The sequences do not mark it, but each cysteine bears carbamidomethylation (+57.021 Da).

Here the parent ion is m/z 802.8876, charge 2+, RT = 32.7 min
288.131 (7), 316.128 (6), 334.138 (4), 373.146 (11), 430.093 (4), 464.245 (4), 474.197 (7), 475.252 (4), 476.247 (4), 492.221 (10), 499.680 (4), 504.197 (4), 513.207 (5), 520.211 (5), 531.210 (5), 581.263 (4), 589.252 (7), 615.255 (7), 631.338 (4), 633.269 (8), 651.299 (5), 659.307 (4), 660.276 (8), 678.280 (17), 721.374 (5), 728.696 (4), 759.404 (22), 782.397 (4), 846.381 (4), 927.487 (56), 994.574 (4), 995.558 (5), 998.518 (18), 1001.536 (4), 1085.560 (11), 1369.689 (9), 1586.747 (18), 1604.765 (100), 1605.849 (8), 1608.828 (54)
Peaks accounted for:
mz,ion
288.131,a2
316.128,b2
334.138,internal-EGF
373.146,b3
464.245,y11++
475.252,y5
492.221,a4
520.211,b4
589.252,b5-H2O
631.338,y7
660.276,b6-H2O
678.280,b6
759.404,y9
846.381,b8
927.487,y11
998.518,y12
1085.560,y13
1604.765,p
Candidate: WEGFSAPAGAGVDAAAK
Match confidence: very high, 99%
Modified residues: none; Explained intensity: 63%; Bond coverage: 8 of 16; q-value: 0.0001; Observed mass: 1603.761 Da

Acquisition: This sample is of Caulobacter vibrioides NA1000 origin. Digestion protease: trypsin. Measurements were performed with timsTOF Pro as the instrument.